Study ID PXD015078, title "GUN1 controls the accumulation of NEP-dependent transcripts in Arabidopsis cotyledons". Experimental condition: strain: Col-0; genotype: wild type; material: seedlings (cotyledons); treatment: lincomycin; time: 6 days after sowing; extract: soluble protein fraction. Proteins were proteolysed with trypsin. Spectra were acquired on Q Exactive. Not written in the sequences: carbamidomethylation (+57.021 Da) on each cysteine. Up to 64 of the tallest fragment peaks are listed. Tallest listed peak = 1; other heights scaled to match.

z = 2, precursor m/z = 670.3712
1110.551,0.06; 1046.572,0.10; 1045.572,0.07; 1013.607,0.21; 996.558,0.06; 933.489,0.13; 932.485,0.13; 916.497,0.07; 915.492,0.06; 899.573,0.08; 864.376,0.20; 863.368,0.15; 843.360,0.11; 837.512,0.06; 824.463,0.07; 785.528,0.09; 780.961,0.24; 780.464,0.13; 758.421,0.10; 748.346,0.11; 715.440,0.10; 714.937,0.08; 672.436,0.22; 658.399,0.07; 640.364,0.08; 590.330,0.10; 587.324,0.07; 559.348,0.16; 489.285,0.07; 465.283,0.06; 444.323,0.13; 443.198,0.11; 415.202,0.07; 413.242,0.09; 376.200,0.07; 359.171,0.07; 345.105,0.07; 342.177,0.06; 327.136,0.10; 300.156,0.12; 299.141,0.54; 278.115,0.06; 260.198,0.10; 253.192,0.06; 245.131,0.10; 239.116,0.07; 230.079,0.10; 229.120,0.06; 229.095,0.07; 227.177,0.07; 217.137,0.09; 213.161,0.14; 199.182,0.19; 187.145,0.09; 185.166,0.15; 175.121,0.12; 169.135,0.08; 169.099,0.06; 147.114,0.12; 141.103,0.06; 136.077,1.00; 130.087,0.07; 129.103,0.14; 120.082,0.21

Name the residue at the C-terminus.
Lysine, i.e. K.

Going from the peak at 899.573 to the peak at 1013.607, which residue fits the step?
Spacing 114.034 -> asparagine (N), residue mass 114.043.

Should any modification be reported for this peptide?
None.

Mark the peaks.
147.114: y1 +K | 260.198: y2 +I | 444.323: y4 +AL | 559.348: y5 +D | 672.436: y6 +I | 785.528: y7 +L | 899.573: y8 +N | 1013.607: y9 +N | 327.136: b2 +YY | 129.103: y1-18 | 130.087: y1-17 | 299.141: a2 | 300.156: internal-IDA | 342.177: internal-NNL | 413.242: internal-LIDA | 136.077: imm(Y)

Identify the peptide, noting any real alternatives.
#1 YYNNLIDALIK: 99%

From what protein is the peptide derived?
Beta-glucosidase 46 (BGLU46, O80690), residues 131 to 141; the same sequence is also encoded elsewhere (other genes: 3).

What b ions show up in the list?
b2.

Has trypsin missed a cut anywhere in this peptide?
None.